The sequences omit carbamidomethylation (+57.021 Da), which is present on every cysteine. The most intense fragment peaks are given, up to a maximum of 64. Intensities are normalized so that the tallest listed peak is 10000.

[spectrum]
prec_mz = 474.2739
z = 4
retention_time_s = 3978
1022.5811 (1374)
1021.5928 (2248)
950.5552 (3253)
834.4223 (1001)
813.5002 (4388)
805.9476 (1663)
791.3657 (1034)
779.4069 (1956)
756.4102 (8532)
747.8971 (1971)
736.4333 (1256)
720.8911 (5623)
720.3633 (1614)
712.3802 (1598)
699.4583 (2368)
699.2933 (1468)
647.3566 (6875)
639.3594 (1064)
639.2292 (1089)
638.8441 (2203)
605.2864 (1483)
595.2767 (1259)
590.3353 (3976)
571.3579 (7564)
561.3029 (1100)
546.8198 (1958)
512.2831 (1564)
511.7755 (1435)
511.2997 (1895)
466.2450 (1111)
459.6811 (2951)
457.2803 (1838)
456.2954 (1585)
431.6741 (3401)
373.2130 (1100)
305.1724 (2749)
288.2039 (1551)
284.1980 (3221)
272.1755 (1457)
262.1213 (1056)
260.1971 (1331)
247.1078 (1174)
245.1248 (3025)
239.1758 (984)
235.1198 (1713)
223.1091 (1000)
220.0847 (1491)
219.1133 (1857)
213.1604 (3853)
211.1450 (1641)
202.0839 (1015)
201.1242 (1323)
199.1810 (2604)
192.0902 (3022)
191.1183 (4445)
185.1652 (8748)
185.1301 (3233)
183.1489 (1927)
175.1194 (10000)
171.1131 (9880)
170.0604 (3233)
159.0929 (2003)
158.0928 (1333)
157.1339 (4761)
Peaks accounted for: 175.12 [y1] | 571.36 [y5] | 699.46 [y6] | 813.50 [y7] | 950.56 [y8] | 1021.59 [y9] | 511.30 [y9 2+] | 546.82 [y10 2+] | 590.34 [y11 2+] | 647.36 [y12 2+] | 720.89 [y13 2+] | 756.41 [y14 2+] | 805.95 [y15 2+] | 171.11 [b2] | 284.20 [b3] | 158.09 [y1-NH3] | 456.30 [y4-H2O] | 457.28 [y4-NH3] | 638.84 [y12-NH3 2+] | 712.38 [y13-NH3 2+] | 747.90 [y14-NH3 2+] | 157.13 [internal-AL-CO] | 185.13 [internal-AL] | 185.17 [internal-LV-CO] | 191.12 [internal-AF-CO] | 201.12 [internal-SL] | 202.08 [internal-NS] | 213.16 [internal-LV] | 219.11 [internal-AF] | 262.12 [internal-FN]
Proposed peptide: VALVAFNSAAHNKPSLVR [0.99]
Mods: none; Share of listed intensity explained: 66%; Bond coverage: 13 of 17; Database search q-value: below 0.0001; Observed mass: 1893.066 Da

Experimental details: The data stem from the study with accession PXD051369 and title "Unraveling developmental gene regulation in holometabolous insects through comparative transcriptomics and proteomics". Derived from Bombyx mori. Experimental condition: material: whole animal; time: pupa, day 3 post-pupation; stage: pupa. The proteins were cleaved with trypsin. How were the spectra acquired? On Orbitrap Exploris 480, using HCD.